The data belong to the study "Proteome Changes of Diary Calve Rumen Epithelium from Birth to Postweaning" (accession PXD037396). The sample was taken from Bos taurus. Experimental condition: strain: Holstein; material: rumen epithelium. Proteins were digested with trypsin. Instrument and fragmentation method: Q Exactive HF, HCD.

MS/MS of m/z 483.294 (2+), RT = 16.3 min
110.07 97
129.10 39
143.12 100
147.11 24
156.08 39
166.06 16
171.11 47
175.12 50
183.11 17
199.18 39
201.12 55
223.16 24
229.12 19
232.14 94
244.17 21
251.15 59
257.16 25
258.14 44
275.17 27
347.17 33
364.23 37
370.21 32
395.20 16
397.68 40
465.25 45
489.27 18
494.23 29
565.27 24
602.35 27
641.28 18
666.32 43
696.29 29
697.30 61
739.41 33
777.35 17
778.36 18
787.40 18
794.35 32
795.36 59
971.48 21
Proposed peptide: IIHLVDQK
Posterior probability: 99%
Share of listed intensity explained: 33%; Taxon: Bos taurus; Neutral mass: 964.573 Da; Stretches of unproven order: V5-D6
Interpreted peaks: immonium H 110.07; y1-18 129.10; y1 147.11; a2 199.18; y2-18 257.16; y2-17 258.14; y2 275.17; b3 364.23; y6^2+ 370.21; internal HLVD 465.25; y4 489.27; y5 602.35; y6 739.41